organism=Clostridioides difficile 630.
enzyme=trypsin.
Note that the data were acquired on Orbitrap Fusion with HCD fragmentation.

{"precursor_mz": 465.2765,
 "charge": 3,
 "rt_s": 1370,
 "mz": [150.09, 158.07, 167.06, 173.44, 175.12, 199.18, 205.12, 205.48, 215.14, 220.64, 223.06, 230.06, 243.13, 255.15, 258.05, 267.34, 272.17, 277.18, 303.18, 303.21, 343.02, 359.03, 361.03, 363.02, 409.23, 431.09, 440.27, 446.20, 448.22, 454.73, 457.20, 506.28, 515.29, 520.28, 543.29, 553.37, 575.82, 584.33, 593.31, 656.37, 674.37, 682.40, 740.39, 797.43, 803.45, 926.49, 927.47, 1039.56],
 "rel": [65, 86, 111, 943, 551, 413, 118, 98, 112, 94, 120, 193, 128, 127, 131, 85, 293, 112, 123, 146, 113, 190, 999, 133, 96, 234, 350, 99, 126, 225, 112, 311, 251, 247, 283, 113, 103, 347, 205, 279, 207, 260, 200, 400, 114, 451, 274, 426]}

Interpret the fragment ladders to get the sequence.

Precursor (3+) at m/z 465.2765: neutral mass 1392.808 Da.

y-ion ladder, read starting at the C-terminus, from H2O plus a proton (19.018):
y1 175.12: +156.10 = R
y2 303.21: +128.09 = K
y3 440.27: +137.06 = H
y4 553.37: +113.10 = L/I
y5 682.40: +129.03 = E
y6 797.43: +115.03 = D
y7 926.49: +129.06 = E
y8 1039.56: +113.07 = L/I
Between the last y ion and the whole peptide (MH+): 354.25 = residues left unassigned

That gives (354.25 Da)LEDELHKR; these steps do not settle the rest. Read L as L or I.

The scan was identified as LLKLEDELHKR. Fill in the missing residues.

- LLK: calculated 354.263, observed 354.25
Whole peptide: calculated 1392.809 Da, measured 1392.808.

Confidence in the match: 99%
Ion assignments: y1 175.12; a2 199.18; y3^2+ 220.64; y4^2+ 277.18; y2 303.21; y3 440.27; y7-H2O^2+ 454.73; y8^2+ 520.28; y4 553.37; y9-NH3^2+ 575.82; y9^2+ 584.33; y5 682.40; y6 797.43; y7 926.49; y8 1039.56